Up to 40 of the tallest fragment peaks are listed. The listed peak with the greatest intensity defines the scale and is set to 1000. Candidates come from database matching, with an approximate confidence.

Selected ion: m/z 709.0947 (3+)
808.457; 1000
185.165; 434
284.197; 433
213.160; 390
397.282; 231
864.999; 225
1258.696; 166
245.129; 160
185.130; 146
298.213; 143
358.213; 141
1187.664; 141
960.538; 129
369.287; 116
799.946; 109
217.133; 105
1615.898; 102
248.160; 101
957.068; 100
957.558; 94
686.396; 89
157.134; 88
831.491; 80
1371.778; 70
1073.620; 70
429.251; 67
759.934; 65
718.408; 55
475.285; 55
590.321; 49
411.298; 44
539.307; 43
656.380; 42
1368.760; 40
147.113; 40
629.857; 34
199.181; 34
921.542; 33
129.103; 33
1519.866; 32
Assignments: {"147.113": "y(1)", "248.160": "y(2)", "475.285": "y(4)", "590.321": "y(5)", "718.408": "y(6)", "831.491": "y(7)", "960.538": "y(8)", "1073.620": "y(9)", "1187.664": "y(10)", "1258.696": "y(11)", "629.857": "y(11)²⁺", "1371.778": "y(12)", "686.396": "y(12)²⁺", "759.934": "y(13)²⁺", "1615.898": "y(14)", "808.457": "y(14)²⁺", "864.999": "y(15)²⁺", "921.542": "y(16)²⁺", "957.068": "y(17)²⁺", "213.160": "b(2)", "284.197": "b(3)", "397.282": "b(4)", "129.103": "y(1)-H2O", "799.946": "y(14)-NH3²⁺", "185.165": "a(2)", "369.287": "a(4)", "157.134": "internal-LA-CO", "185.130": "internal-LA", "217.133": "internal-PF-CO", "245.129": "internal-PF", "298.213": "internal-LAI", "358.213": "internal-IPF", "411.298": "internal-LAII", "429.251": "internal-PFLA", "656.380": "internal-PFLANL"}
First choice: VLAIIPFLANLELKDNITK, 99%
Chemical formula: C100H169N23O27
Calculated monoisotopic mass: 2124.2558 Da
Share of listed intensity explained: 96%
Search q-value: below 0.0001
From protein: Lipoprotein (Celly_0023, F0RFB6)
Protein positions: 37-55

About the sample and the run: Species in the dataset: Cellulophaga lytica and Pseudosulfitobacter pseudonitzschiae. Conditions of this sample: material: cells from agar colonies; medium: RMAR agar (1.2% agar). Protease used: trypsin. Recorded with HCD fragmentation (instrument: Orbitrap Exploris 480).